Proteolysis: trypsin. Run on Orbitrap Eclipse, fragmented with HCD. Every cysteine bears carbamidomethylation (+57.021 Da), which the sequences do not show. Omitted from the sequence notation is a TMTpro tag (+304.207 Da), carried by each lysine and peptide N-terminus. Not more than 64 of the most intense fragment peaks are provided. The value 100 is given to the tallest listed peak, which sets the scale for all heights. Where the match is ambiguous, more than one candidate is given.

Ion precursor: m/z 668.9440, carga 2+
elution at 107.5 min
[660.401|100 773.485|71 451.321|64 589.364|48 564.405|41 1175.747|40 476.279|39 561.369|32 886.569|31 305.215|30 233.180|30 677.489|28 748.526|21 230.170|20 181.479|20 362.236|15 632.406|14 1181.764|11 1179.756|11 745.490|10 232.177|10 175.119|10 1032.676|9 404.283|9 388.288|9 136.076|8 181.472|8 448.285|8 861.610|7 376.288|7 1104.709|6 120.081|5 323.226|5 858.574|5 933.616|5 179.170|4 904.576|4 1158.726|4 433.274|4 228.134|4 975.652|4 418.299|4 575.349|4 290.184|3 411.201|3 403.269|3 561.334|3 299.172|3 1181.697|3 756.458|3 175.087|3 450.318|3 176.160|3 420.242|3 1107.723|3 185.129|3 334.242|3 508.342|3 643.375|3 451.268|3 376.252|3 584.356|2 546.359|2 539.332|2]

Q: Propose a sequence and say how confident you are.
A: GNLALLK (confidence 99%)

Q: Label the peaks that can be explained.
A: internal LA 185.129, internal NL 228.134, internal NLA 299.172, intact tag 305.215, a1 334.242, b1 362.236, a2 448.285, y1 451.321, b2 476.279, a3 561.369, y2 564.405, b3 589.364, a4 632.406, b4-17 643.375, b4 660.401, y3 677.489, a5 745.490, y4 748.526, b5-17 756.458, b5 773.485, a6 858.574, y5 861.610, b6 886.569, y6 975.652

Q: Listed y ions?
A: y1, y2, y3, y4, y5 and y6.

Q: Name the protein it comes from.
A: Ankyrin repeat domain-containing protein 29 (ANKRD29, Q8N6D5, Homo sapiens), residues 23 to 29; the same sequence is also encoded elsewhere (other genes: 1).